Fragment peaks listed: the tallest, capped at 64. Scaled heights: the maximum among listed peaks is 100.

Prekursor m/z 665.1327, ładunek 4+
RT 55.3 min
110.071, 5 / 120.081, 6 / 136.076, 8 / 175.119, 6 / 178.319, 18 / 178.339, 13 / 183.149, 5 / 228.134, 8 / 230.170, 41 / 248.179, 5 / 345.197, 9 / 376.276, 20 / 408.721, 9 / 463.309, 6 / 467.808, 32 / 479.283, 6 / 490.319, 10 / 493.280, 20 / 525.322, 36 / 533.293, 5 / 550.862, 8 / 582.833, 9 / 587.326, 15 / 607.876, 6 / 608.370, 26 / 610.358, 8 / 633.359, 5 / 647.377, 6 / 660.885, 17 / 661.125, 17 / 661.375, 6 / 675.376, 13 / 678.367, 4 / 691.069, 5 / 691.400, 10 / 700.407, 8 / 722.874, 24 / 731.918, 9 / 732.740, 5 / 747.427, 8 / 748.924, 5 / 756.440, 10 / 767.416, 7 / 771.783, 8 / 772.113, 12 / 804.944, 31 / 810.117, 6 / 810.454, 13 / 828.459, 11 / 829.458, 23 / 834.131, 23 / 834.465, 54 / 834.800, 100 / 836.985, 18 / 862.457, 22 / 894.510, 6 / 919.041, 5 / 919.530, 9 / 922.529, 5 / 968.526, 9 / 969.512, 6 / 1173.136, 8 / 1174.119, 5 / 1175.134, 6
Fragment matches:
tag ion: 230.170
y5 2+: 525.322
y4 2+: 467.808
b12 2+: 804.944
b5: 829.458
b13 2+: 862.457
b6 2+: 493.280
y1: 376.276
y11 2+: 836.985
b3: 587.326
y8 2+: 675.376
y16 3+ 13C: 772.113
y14 3+ 13C: 691.400
b1: 345.197
b6-NH3: 968.526
y9 2+: 731.918
y6 2+: 582.833
y12 3+: 610.358
b4: 700.407
b11 2+: 747.427
y16 3+: 771.783
y2: 463.309
y14 3+: 691.069
b7-NH3 2+: 533.293
Candidates:
  (+229.16)-DLEIERPILGQN(+0.98)DNK(+229.16)SK(+229.16), probability 0.99
Precursor mass error: +0.5 ppm
Matched intensity: 43%
Bond coverage: 12 of 16
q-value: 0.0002
Protein match: Protein NDRG3 (NDRG3, Q9UGV2)
Position in protein: 234-250
Precursor neutral mass: 2656.502 Da

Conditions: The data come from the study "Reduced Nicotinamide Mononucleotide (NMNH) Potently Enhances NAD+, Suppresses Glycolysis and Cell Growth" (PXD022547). In terms of species, the sample is from Homo sapiens. Recorded for this sample: material: cultured cells. Digestion: trypsin. Mass spectrometer Orbitrap Fusion Lumos, fragmentation HCD.